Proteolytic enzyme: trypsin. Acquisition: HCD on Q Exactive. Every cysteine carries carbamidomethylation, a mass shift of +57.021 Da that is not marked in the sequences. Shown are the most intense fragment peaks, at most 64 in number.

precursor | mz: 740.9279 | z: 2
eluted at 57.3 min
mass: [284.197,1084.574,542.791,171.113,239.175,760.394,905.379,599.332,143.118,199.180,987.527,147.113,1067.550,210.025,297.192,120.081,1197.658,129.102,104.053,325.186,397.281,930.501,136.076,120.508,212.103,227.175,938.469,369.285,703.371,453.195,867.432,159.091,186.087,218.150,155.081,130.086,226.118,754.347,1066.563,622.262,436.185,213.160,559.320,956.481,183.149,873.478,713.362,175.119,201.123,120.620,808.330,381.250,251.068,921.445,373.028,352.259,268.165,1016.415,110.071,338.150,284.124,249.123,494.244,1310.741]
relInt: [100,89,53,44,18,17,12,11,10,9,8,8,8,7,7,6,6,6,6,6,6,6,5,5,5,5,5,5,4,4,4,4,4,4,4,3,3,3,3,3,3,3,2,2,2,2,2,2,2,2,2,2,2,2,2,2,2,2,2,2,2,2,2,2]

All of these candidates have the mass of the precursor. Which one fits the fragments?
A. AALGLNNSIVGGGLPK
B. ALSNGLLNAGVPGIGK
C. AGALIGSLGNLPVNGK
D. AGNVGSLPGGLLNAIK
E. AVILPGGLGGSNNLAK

The peptide is AVILPGGLGGSNNLAK (E).

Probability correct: 99%
Explained peaks:
* 129.102 = y1-H2O+
* 130.086 = y1-NH3+
* 143.118 = a2+
* 147.113 = y1+
* 155.081 = int PG
* 171.113 = b2+
* 199.180 = int IL-CO
* 201.123 = y2-NH3+
* 212.103 = int PGG
* 213.160 = int VI
* 218.150 = y2+
* 227.175 = int IL
* 268.165 = int LPG
* 284.197 = b3+
* 325.186 = int LPGG
* 369.285 = a4+
* 381.250 = int ILPG
* 397.281 = b4+
* 542.791 = y12++
* 559.320 = y5+
* 599.332 = y13++
* 703.371 = y7+
* 760.394 = y8+
* 873.478 = y9+
* 930.501 = y10+
* 987.527 = y11+
* 1066.563 = y12-H2O+
* 1067.550 = y12-NH3+
* 1084.574 = y12+
* 1197.658 = y13+
* 1310.741 = y14+